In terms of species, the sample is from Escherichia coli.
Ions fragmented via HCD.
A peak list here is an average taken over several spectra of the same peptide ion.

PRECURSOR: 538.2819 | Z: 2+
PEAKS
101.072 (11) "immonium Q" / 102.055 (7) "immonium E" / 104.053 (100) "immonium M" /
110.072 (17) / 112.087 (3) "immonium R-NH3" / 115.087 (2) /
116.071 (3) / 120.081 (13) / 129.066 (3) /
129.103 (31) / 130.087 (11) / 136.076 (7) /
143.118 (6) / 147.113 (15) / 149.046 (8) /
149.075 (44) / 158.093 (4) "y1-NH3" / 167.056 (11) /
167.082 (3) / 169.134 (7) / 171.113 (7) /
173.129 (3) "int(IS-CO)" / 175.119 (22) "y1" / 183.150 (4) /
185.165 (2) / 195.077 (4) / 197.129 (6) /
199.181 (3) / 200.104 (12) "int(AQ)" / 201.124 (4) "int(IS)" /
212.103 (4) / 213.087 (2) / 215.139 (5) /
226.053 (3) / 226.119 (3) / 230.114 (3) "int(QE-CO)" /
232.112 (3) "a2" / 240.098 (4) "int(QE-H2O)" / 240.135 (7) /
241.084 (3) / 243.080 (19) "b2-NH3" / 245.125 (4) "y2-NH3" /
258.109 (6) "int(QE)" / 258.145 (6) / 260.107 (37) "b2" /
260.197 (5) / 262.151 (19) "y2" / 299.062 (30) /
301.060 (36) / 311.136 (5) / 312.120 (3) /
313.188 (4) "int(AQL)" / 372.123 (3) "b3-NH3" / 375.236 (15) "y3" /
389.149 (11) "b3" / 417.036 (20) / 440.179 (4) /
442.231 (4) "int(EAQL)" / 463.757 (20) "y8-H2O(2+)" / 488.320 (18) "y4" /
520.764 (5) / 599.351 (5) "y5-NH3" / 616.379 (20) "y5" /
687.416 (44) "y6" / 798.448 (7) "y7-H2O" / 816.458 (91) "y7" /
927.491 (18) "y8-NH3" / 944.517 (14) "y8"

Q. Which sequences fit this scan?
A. MQEAQLISR
Assignment confidence: confident

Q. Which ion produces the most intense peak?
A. Peak m/z 104.053 -> immonium M: the immonium ion of methionine.

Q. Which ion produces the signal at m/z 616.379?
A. What appears at m/z 616.379 is y5, namely the last 5 residues (QLISR), charge 1+.

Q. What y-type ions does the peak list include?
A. y1, y2, y3, y4, y5, y6, y7 and y8.